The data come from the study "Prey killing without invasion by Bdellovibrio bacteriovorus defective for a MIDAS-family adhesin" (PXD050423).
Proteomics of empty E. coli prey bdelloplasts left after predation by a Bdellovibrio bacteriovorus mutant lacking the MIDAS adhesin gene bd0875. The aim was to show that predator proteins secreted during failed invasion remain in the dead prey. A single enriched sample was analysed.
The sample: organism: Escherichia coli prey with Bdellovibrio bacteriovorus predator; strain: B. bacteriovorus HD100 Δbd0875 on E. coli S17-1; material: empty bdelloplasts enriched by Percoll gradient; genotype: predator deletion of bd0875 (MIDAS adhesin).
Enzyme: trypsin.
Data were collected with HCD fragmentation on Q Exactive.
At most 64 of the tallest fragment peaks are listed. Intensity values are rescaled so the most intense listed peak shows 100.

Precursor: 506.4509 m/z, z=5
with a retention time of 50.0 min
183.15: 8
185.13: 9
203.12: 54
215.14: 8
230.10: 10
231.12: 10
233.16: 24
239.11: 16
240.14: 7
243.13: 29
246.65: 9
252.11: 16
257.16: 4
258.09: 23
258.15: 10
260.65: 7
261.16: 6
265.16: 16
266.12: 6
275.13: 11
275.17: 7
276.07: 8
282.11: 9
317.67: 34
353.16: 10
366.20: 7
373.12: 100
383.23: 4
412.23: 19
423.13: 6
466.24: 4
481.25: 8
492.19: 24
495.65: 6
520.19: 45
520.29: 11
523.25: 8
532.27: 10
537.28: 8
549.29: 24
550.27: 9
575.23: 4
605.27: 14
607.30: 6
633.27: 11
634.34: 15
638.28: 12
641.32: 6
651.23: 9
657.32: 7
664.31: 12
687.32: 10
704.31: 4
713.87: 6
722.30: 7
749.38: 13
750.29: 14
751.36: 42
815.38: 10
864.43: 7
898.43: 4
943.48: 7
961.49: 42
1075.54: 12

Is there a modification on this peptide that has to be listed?
Yes. Modification entry: carbamidomethylation on C4.

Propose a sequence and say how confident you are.
* MVPC[Carbamidomethyl]DFIAPAITHNPLSDHHQK (confidence 0.99)

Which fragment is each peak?
m/z 373.12: int. PC[Carbamidomethyl]D
m/z 203.12: a2
m/z 520.19: int. PC[Carbamidomethyl]DF
m/z 961.49: y8
m/z 751.36: y6
m/z 549.29: y4
m/z 412.23: y3
m/z 634.34: int. PAITHN
m/z 750.29: b6
m/z 749.38: y13++
m/z 1075.54: y9
m/z 664.31: y5
m/z 520.29: int. PAITH
m/z 633.27: int. PC[Carbamidomethyl]DFI
m/z 231.12: b2
m/z 687.32: int. PLSDHH
m/z 532.27: y14+++
m/z 353.16: int. THN
m/z 258.15: y2-NH3
m/z 481.25: y8++
m/z 943.48: y8-H2O
m/z 722.30: a6
m/z 864.43: y7
m/z 657.32: y11++
m/z 275.17: y2
m/z 240.14: int. APA
m/z 423.13: int. C[Carbamidomethyl]DF
m/z 713.87: y12++
m/z 704.31: int. PC[Carbamidomethyl]DFIA
m/z 383.23: int. PAIT
m/z 257.16: y2-H2O
m/z 466.24: int. ITHN